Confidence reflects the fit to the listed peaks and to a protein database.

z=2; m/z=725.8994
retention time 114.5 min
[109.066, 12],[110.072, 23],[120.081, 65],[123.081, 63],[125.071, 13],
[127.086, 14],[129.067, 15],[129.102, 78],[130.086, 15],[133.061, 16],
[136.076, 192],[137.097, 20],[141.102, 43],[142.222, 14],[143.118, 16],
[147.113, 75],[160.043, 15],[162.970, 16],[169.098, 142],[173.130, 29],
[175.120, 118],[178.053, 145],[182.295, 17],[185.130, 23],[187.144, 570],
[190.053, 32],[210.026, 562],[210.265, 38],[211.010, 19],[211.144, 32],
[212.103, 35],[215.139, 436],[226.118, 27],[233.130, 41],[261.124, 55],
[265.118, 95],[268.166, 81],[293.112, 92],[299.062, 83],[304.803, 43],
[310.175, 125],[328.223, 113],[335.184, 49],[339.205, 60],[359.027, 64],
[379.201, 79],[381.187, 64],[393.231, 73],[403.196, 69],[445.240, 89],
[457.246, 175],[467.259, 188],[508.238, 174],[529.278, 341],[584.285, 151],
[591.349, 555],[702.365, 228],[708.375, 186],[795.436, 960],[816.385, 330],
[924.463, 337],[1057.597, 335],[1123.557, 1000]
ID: TILAQEGPLAFYK
Chance of being right: 0.90
Modifications: none
Calculated mass: 1449.7868 Da
Backbone bonds with an ion: 6 of 12
Protein: Mitochondrial carrier protein (CHLRE_03g202400v5, A0A2K3DZB9)
Protein positions: 178-190
Taxon: Chlamydomonas reinhardtii
Order taken from the database: T1-I2, A4-E6, G7-A10
Fragment matches: 120.081 = immonium F, 129.102 = y1-H2O, 130.086 = y1-NH3, 136.076 = immonium Y, 147.113 = y1, 185.130 = int LA, 187.144 = a2, 211.144 = int PL, 215.139 = b2, 268.166 = int GPL, 310.175 = y2, 328.223 = b3, 339.205 = int GPLA, 457.246 = y3, 795.436 = y7, 1123.557 = y10

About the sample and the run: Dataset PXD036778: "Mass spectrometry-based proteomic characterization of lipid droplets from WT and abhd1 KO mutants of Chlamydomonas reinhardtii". In terms of species, the sample is from Chlamydomonas reinhardtii. The sample: material: isolated lipid droplets; treatment: nitrogen starvation; genotype: wild type. The peptides result from digestion with trypsin. The data come from Q Exactive HF.